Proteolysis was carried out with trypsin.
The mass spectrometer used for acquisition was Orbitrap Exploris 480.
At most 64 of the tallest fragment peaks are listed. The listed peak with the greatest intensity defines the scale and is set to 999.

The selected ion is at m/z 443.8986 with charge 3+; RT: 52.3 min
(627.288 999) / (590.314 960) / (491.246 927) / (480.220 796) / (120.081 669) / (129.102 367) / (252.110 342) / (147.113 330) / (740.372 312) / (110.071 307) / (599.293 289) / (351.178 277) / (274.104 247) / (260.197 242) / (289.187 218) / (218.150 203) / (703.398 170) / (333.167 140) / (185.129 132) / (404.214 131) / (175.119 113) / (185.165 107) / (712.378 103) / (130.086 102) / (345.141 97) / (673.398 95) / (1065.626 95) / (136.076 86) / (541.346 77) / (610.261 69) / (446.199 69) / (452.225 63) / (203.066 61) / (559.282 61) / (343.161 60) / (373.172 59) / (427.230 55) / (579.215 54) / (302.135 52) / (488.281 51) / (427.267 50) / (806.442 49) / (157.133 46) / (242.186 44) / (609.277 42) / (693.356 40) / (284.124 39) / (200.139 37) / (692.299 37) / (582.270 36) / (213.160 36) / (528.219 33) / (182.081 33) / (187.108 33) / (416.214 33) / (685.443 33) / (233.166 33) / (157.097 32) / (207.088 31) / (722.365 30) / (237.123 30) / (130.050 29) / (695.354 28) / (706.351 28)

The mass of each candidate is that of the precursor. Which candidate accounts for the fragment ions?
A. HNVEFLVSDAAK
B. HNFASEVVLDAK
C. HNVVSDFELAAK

A, which is HNVEFLVSDAAK. Matches (b and y ions) = 12 for A, 3 for B and 5 for C.

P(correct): 0.99
Peak labels: 147.11 -> y1; 218.15 -> y2; 289.19 -> y3; 404.21 -> y4; 491.25 -> y5; 590.31 -> y6; 703.40 -> y7; 252.11 -> b2; 351.18 -> b3; 480.22 -> b4; 627.29 -> b5; 740.37 -> b6; 129.10 -> y1-H2O; 130.09 -> y1-NH3; 200.14 -> y2-H2O; 237.12 -> y5-H2O^2; 333.17 -> b3-H2O; 609.28 -> b5-H2O; 610.26 -> b5-NH3; 722.37 -> b6-H2O; 452.23 -> a4; 599.29 -> a5; 712.38 -> a6; 185.17 -> internal LV-CO; 187.11 -> internal VS; 203.07 -> internal SD; 213.16 -> internal LV; 274.10 -> internal SDA; 284.12 -> internal VSD-H2O; 302.14 -> internal VSD; 343.16 -> internal NVE; 345.14 -> internal SDAA; 373.17 -> internal VSDA; 110.07 -> imm H; 120.08 -> imm F